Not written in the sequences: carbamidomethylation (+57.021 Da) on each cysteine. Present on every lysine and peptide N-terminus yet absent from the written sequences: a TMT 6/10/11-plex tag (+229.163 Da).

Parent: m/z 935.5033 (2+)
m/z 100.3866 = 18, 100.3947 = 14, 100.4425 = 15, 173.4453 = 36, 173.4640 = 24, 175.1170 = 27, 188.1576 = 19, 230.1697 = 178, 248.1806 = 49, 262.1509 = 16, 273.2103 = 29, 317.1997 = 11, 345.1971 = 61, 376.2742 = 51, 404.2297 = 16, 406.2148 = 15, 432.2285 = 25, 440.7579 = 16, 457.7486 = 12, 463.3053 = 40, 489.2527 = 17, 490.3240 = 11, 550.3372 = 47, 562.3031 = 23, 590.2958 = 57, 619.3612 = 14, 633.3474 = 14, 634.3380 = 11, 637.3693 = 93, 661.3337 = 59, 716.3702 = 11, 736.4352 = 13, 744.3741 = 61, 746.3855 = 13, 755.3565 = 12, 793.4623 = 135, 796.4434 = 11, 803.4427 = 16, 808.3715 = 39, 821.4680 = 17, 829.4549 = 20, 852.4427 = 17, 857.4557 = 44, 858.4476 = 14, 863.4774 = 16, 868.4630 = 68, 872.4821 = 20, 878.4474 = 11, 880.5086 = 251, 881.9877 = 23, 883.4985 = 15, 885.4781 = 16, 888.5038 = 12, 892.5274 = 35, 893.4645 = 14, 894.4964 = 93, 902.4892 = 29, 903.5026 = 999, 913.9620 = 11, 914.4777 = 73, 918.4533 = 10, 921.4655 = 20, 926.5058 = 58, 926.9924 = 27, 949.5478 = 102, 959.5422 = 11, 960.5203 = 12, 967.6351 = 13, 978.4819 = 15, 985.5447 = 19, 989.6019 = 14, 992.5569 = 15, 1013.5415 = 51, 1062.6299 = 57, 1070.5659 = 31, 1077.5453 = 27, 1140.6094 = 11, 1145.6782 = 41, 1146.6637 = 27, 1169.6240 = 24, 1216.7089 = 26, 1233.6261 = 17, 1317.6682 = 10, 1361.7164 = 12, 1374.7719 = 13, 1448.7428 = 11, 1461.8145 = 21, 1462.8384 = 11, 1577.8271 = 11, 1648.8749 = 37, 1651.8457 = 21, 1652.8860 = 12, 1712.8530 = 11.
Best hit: DSGTAM(+15.99)LGVGVSSSK 0.99
PTMs: oxidation on M6; Explained intensity: 65%; Cleavages seen: 14 of 14; Neutral mass: 1868.992 Da; Order not fixed by the main ion series: none
Identified fragments: 230.17 tag ion; 317.20 a1; 345.20 b1; 376.27 y1; 404.23 a2; 432.23 b2; 463.31 y2; 489.25 b3; 550.34 y3; 562.30 a4; 590.30 b4; 619.36 y4-H2O; 637.37 y4; 661.33 b5; 736.44 y5; 744.37 b6-CH4SO; 793.46 y6; 808.37 b6; 857.46 b7-CH4SO; 892.53 y7; 903.50 precursor-CH4SO++; 914.48 b8-CH4SO; 921.47 b7; 926.51 precursor-H2O++; 926.99 precursor-NH3++; 949.55 y8; 978.48 b8; 1013.54 b9-CH4SO; 1062.63 y9; 1070.57 b10-CH4SO; 1077.55 b9; 1216.71 y11-CH4SO; 1233.63 b11; 1374.77 y13-CH4SO; 1461.81 y14-CH4SO

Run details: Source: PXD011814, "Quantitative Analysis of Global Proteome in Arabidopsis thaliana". This one is from Arabidopsis thaliana. Sample conditions: material: seedling. Protein cleavage by trypsin. Tandem mass spectra were obtained on Q Exactive by means of HCD fragmentation.